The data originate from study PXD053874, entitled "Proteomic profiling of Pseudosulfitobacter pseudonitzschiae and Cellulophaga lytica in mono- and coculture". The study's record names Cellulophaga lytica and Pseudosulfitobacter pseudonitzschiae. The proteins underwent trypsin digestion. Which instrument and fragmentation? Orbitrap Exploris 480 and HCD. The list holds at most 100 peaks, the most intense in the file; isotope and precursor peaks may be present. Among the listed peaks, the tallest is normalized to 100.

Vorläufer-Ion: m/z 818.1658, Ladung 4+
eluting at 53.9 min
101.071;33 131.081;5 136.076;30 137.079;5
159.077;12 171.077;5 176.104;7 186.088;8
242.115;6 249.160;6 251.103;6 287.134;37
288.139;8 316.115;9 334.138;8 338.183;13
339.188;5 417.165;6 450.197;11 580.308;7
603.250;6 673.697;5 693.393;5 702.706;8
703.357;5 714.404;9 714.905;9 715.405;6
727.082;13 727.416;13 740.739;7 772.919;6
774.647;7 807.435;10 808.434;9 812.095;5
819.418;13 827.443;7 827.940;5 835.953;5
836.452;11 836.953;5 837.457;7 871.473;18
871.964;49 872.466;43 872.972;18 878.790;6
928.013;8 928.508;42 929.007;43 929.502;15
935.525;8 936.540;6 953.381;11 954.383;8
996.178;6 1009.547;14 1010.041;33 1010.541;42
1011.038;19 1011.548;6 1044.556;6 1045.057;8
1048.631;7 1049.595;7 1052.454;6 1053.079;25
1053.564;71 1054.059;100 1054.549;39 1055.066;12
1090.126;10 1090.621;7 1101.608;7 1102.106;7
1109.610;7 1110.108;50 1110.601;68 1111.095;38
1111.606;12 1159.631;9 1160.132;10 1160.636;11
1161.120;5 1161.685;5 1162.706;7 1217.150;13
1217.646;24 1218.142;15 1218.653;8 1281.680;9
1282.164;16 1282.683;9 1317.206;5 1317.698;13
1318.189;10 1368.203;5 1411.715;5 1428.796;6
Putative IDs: {"TGQYSTAEDVLSYLAQDHEIIKNILEYR": "99%"}
Modifications: none | Molecular formula: C145H225N37O49 | Monoisotopic mass: 3268.6252 Da | Cleavages seen: 17 of 27 | Precursor neutral mass: 3268.634 Da | Residues whose order the peaks leave open: T1-G2, S5-D9, L11-S12, Q16-D17, H18-E19, L25-E26, Y27-R28
Fragment annotation: 101.071: imm(Q); 131.081: a2+; 136.076: imm(Y); 137.079: imm(Y) isotope; 159.077: b2+; 287.134: b3+; 288.139: b3+ isotope; 316.115: int. AED; 338.183: y2+; 339.188: y2+ isotope; 417.165: int. TAED; 450.197: b4+; 580.308: y4+; 693.393: y5+; 714.404: y11++; 714.905: y11++ isotope; 715.405: y11++ 2nd isotope; 807.435: y6+; 808.434: y6+ isotope; 827.443: y13-NH3++; 827.940: y13-NH3++ isotope; 835.953: y13++; 871.473: y14++; 928.013: y15++; 935.525: y7+; 953.381: b9+; 954.383: b9+ isotope; 1009.547: y16++; 1010.041: y16++ isotope; 1010.541: y16++ 2nd isotope; 1011.038: y16++ 3rd isotope; 1044.556: y17-NH3++; 1045.057: y17-NH3++ isotope; 1048.631: y8+; 1052.454: b10+; 1109.610: y18++; 1161.685: y9+